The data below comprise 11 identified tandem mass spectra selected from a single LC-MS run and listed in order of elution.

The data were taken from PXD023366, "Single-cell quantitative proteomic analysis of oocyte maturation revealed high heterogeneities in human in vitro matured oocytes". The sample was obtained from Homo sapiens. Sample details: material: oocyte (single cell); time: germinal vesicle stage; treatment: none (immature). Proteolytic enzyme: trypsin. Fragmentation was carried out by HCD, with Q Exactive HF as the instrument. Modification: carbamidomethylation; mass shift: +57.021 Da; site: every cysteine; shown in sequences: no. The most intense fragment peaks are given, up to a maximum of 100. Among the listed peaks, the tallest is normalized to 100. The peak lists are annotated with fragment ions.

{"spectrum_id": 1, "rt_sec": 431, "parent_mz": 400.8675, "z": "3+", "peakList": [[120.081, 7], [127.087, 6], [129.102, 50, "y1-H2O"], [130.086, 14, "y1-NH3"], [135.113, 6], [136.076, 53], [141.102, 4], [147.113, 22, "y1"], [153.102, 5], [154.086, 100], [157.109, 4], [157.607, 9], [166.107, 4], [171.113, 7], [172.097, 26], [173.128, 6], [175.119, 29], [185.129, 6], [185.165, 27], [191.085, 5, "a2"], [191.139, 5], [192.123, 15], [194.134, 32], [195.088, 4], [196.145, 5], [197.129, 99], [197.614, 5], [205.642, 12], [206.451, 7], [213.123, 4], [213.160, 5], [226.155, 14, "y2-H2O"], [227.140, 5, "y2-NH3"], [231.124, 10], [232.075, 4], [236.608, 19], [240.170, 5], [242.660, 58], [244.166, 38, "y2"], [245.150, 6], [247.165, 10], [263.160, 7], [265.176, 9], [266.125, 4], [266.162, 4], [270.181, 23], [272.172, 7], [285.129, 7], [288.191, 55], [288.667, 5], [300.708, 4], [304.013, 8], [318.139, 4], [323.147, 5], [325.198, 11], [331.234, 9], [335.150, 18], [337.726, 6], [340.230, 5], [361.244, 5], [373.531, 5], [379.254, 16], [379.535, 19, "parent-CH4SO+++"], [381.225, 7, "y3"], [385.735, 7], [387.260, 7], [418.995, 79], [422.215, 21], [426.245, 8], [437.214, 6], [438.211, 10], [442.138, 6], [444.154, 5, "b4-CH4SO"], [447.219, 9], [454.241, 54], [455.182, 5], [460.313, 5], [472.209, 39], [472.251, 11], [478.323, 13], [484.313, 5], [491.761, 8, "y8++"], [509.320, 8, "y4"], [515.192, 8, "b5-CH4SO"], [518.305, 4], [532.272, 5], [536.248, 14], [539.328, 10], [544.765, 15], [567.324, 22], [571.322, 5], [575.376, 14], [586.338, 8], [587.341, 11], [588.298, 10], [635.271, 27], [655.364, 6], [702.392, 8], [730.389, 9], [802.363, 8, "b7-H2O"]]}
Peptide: M[+15.9949]ACEALKHPK
Probability: 90%

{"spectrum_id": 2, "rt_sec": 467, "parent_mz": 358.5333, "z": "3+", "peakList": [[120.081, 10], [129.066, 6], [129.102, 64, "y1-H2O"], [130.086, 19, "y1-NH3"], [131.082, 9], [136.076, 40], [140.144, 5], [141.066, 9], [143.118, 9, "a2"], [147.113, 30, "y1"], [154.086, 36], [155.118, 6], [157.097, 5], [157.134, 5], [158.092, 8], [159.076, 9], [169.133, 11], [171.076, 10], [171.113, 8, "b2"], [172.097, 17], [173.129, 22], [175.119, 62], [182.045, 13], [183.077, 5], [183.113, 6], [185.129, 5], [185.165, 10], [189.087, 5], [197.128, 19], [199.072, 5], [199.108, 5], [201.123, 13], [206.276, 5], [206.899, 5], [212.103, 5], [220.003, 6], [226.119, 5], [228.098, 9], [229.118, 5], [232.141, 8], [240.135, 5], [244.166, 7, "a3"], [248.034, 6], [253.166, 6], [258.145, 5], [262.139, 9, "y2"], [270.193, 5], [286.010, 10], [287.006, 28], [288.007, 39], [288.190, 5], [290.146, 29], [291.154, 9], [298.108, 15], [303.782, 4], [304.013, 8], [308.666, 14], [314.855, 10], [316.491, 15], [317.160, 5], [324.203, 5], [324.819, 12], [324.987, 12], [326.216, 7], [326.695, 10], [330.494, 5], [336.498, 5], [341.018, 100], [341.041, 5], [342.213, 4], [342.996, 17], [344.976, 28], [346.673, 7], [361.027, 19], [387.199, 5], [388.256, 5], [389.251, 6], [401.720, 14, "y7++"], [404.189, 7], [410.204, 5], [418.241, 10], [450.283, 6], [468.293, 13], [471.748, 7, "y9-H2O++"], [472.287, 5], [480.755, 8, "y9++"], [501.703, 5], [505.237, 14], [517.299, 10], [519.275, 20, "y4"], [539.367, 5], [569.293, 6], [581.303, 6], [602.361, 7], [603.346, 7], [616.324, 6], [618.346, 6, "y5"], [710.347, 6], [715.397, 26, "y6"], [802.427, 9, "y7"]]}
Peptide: IGTSPVKEDK
Probability: 90%

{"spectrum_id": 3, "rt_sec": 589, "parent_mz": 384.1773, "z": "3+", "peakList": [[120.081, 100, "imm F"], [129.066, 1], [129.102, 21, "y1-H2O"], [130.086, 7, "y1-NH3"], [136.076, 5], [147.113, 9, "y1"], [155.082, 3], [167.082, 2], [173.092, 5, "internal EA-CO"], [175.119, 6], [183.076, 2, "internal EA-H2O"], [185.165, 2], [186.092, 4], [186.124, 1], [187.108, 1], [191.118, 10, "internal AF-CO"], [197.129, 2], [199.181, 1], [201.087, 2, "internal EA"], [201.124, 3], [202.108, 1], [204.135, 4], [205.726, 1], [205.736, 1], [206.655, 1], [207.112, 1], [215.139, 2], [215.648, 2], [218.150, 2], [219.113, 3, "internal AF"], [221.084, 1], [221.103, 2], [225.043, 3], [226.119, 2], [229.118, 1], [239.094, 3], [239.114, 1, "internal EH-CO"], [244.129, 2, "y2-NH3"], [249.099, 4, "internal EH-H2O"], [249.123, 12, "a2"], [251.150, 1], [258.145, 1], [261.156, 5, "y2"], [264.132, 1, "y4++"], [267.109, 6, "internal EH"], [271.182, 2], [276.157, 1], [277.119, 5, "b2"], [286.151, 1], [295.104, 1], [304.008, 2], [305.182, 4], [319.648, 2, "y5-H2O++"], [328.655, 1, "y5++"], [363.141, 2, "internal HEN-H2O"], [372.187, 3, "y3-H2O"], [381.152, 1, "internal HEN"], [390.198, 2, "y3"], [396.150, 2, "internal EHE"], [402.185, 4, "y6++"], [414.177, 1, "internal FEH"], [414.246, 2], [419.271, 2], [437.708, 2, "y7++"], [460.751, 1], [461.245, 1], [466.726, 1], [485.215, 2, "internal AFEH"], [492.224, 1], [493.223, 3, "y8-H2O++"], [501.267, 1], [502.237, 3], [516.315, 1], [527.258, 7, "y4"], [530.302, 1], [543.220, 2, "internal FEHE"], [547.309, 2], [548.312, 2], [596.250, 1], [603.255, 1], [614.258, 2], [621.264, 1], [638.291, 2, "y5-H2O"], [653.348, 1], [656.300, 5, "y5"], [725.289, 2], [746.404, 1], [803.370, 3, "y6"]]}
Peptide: FEAFEHENK
Probability: 99%

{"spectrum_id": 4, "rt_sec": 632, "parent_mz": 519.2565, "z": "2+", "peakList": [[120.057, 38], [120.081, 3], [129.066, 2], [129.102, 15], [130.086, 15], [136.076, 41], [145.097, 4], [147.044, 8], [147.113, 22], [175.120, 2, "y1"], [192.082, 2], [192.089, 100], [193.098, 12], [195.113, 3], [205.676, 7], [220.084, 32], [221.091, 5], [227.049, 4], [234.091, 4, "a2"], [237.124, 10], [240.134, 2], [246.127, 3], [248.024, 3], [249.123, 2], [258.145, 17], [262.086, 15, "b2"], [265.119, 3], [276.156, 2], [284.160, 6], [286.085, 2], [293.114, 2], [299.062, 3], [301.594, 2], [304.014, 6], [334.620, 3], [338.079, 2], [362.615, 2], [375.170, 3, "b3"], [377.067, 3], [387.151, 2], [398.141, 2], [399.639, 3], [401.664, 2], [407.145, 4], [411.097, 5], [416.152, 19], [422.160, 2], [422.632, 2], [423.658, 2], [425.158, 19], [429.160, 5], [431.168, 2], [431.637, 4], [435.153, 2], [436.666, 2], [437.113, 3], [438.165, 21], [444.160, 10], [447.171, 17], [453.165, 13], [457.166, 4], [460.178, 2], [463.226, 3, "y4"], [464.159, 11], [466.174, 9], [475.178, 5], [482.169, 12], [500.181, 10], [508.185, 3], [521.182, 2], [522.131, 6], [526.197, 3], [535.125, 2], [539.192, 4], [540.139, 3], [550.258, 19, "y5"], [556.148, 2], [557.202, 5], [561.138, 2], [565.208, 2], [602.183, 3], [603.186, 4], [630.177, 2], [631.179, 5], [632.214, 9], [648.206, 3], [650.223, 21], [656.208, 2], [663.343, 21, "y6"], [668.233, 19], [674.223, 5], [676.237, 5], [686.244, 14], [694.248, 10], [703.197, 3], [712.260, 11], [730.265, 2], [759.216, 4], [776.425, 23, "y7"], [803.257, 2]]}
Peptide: TCLLSSNSR
Probability: 90%

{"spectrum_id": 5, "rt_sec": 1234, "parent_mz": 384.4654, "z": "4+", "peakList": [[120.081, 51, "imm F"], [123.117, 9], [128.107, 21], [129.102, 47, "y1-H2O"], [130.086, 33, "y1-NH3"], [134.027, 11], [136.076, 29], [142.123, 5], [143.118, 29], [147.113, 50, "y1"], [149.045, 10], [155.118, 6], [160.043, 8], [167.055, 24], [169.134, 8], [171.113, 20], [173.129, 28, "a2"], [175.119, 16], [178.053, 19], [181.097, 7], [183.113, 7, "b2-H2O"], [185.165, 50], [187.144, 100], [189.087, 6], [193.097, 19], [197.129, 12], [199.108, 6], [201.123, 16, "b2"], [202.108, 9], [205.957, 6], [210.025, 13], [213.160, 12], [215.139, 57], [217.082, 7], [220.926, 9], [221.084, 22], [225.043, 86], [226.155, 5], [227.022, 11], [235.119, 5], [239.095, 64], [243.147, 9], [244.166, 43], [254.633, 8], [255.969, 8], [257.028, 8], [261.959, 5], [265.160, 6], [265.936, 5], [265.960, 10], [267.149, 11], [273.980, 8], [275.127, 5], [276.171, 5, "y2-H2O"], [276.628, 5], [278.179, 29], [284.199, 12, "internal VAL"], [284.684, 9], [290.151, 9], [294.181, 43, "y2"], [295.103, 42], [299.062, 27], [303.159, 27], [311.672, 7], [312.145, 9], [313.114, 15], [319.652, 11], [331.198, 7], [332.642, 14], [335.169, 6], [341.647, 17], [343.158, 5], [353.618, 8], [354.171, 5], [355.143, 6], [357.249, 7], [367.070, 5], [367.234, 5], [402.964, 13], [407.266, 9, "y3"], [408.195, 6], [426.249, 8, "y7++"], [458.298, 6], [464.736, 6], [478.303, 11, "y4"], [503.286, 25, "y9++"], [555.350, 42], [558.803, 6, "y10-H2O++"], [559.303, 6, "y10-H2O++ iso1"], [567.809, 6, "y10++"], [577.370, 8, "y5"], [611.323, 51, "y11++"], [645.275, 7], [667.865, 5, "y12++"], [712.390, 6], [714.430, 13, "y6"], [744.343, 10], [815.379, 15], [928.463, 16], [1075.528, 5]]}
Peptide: VTLSEGPHHVALFK
Probability: 99%

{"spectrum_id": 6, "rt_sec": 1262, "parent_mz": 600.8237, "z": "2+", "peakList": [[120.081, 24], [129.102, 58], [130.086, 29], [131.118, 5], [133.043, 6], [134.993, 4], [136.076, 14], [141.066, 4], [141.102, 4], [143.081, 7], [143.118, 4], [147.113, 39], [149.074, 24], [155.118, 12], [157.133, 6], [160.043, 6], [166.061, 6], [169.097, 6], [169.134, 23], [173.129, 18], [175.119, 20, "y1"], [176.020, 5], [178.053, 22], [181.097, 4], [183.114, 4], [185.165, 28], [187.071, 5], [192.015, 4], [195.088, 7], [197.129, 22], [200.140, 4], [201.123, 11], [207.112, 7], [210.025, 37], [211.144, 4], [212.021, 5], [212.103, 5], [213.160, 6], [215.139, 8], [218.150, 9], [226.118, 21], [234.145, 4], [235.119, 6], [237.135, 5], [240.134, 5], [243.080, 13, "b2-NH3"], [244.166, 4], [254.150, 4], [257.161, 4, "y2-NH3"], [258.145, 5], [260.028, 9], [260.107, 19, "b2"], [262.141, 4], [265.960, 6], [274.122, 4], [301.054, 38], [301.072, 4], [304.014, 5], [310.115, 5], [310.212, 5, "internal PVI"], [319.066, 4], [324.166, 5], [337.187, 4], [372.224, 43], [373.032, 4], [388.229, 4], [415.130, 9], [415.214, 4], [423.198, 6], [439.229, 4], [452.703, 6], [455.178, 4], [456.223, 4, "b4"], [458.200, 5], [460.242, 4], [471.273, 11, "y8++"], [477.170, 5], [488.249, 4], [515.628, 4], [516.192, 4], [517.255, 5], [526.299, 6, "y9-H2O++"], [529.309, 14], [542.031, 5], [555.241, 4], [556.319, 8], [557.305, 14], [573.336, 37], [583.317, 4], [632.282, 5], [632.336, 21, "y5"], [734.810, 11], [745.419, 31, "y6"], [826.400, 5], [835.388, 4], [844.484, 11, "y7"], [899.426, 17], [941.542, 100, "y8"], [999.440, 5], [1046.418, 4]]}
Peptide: MQPVITEQVR
Probability: 99%

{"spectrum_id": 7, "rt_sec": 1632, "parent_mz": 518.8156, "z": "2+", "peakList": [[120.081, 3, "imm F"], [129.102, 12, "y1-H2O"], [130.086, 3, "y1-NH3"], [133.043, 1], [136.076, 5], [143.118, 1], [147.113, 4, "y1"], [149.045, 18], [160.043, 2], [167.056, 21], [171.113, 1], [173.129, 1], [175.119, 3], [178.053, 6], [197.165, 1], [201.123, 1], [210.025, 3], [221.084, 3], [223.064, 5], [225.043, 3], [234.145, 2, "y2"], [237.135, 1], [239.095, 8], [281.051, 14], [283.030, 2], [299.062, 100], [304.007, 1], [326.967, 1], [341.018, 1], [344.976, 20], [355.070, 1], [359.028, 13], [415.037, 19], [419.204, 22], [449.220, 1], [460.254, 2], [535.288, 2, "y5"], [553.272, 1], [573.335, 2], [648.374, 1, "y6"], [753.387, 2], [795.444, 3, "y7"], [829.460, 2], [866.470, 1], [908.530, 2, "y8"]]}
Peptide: KLFIGMISK
Probability: 90%

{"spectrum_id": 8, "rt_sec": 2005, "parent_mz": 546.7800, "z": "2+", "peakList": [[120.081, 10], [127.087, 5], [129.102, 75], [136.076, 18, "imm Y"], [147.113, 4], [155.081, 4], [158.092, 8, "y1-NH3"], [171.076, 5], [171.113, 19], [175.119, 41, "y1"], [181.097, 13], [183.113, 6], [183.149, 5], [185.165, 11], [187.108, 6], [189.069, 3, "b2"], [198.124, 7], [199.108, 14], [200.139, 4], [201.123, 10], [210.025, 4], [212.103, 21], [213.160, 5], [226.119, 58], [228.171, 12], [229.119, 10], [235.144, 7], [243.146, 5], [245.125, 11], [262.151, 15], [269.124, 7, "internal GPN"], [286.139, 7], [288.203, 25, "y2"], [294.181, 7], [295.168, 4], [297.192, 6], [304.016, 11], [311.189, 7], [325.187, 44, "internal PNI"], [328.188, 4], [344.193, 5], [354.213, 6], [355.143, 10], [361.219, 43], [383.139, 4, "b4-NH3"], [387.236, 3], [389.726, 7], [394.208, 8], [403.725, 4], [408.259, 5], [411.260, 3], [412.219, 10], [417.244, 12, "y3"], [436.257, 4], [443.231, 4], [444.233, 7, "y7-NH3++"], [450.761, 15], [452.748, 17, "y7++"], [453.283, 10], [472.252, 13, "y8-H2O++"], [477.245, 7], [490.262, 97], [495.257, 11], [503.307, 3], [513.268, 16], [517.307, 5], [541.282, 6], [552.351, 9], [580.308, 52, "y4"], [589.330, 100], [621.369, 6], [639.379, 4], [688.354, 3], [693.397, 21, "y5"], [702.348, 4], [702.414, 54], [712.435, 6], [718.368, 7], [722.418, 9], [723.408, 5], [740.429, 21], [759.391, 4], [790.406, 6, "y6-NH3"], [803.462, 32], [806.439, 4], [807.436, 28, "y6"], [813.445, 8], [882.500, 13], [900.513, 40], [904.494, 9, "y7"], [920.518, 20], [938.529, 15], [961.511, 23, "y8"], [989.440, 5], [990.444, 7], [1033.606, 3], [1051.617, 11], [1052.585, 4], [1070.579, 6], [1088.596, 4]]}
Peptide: MGPNIYELR
Probability: 99%
Probable second peptide in the scan: KVPQVSTPTLVEVSR (3+, m/z 547.32): b2 (228.171), y2 (262.151), y3 (361.219), b4 (453.283), y4 (490.262), b5 (552.351), y5 (589.330), b6 (639.379), y6 (702.414), b7 (740.429), y7 (803.462), y8 (900.513), b9 (938.529), b10 (1051.617), y10 (1088.596)

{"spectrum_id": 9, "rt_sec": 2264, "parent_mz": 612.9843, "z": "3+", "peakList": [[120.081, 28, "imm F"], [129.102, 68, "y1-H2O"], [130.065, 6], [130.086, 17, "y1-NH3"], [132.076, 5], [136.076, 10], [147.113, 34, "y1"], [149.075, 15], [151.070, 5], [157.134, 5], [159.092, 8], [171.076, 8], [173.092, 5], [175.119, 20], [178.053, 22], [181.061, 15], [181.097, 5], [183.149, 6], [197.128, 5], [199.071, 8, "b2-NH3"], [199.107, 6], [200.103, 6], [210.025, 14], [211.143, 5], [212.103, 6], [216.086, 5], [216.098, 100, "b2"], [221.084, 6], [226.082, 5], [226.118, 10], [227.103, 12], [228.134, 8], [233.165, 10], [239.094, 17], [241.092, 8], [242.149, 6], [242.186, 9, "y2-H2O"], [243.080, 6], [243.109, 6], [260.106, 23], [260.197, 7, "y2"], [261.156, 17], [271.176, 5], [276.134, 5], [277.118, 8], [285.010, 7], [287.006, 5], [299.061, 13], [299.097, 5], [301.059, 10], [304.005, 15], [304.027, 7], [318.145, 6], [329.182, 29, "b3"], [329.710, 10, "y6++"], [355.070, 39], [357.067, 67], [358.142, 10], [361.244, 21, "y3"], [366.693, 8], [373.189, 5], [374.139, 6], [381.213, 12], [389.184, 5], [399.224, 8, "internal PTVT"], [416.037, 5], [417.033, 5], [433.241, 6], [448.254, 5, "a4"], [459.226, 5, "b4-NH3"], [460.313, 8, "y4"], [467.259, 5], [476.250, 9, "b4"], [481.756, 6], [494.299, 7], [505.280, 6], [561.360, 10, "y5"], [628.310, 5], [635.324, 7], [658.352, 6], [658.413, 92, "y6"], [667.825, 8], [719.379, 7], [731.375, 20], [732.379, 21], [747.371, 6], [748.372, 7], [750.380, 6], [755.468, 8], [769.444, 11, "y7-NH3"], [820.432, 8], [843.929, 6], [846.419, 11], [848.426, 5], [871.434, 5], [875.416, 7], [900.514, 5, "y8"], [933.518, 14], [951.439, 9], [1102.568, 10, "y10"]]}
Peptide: SQIFSTASDNQPTVTIK
Probability: 99%

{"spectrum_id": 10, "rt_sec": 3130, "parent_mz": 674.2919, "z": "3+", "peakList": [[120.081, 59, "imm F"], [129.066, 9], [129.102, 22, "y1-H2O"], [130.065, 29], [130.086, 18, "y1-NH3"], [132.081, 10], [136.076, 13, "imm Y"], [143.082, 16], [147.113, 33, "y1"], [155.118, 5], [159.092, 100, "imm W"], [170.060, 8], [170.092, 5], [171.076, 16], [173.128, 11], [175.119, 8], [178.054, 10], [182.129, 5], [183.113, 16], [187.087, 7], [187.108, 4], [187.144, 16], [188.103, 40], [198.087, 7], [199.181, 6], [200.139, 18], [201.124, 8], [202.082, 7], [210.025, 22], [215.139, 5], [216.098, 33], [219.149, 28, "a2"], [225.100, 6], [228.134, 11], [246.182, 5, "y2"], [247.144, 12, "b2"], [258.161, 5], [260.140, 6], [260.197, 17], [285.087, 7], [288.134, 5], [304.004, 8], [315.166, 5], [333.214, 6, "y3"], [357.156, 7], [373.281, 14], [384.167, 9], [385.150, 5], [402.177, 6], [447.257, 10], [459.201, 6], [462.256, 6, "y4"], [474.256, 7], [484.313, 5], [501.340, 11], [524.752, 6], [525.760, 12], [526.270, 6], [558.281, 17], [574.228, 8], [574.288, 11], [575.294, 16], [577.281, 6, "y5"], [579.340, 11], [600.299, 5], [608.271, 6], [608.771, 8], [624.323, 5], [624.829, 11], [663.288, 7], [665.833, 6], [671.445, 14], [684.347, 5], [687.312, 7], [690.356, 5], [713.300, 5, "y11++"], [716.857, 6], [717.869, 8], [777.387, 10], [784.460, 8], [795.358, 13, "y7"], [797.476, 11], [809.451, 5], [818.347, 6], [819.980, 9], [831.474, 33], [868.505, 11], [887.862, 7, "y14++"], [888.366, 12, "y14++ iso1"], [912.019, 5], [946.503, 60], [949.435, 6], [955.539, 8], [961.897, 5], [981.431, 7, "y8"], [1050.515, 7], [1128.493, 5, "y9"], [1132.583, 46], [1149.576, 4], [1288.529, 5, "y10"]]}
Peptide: VFAYDHCFWSMDESVK
Probability: 99%
Probable second peptide in the scan: NTWDCGLQILK (2+, m/z 674.34): b2 (216.098), y2 (260.197), y3 (373.281), b3 (402.177), y4 (501.340), y6 (671.445), y7 (831.474), y8 (946.503), y9 (1132.583)

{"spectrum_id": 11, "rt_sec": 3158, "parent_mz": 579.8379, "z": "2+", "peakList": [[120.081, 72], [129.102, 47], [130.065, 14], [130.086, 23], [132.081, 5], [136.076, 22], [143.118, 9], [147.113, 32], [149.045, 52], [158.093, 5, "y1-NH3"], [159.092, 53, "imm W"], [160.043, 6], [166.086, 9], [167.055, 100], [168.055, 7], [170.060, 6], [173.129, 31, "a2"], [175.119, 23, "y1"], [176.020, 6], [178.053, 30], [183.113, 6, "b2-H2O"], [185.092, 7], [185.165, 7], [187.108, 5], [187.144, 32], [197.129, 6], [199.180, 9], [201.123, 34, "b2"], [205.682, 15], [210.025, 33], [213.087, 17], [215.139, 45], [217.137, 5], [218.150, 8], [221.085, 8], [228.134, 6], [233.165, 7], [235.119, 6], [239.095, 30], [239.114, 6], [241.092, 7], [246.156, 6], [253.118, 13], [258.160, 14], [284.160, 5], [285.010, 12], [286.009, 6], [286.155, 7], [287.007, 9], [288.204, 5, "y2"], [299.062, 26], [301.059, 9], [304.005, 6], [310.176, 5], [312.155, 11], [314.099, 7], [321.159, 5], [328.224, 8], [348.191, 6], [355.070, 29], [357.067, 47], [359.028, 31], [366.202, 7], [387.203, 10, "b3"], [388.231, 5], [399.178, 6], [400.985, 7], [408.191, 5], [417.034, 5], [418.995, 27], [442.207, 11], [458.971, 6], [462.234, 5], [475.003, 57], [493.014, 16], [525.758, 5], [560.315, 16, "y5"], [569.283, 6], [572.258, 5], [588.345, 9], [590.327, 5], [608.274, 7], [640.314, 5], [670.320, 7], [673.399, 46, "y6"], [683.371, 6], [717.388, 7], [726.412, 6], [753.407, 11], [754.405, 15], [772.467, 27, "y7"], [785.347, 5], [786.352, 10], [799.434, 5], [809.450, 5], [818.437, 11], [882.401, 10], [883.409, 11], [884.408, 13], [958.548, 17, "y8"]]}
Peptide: SLWVINSALR
Probability: 99%